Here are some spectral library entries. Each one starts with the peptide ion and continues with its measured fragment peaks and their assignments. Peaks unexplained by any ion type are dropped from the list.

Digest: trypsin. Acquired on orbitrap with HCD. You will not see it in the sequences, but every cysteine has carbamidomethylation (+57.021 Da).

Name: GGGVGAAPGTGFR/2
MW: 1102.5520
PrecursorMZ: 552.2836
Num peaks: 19
115.05 6 b2
172.07 22 b3
175.12 23 y1
226.12 3 int. APG
228.13 7 int. VGA
243.15 45 a4
271.14 6 b4
297.15 7 int. GAAP
317.67 13 y6^2+
371.20 8 a6
381.19 13 b6-H2O
399.20 6 b6
452.22 11 b7-H2O
537.28 5 y5
617.31 10 y6-NH3
634.33 92 y6
705.37 35 y7
776.40 22 y8
833.42 100 y9
Conf.: 99%

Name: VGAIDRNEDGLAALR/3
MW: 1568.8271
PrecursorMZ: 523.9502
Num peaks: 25
102.05 2 imm E
112.09 2 imm R-NH3
129.10 14 a2
157.10 31 b2
158.09 3 y1-NH3
175.12 28 y1
228.13 10 b3
242.15 2 int. GAI
271.18 6 y2-NH3
288.20 2 y2
359.24 9 y3
430.28 18 y4
557.80 21 y10^2+
600.38 20 y6
615.32 17 y11^2+
671.85 20 y12^2+
707.38 26 y13^2+
715.41 3 y7
726.88 6 y14-H2O^2+
727.39 8 y14-H2O^2+ iso1
735.89 100 y14^2+
844.45 2 y8
958.49 4 y9
1027.47 5 b10
1212.59 2 y11-NH3
Conf.: 99%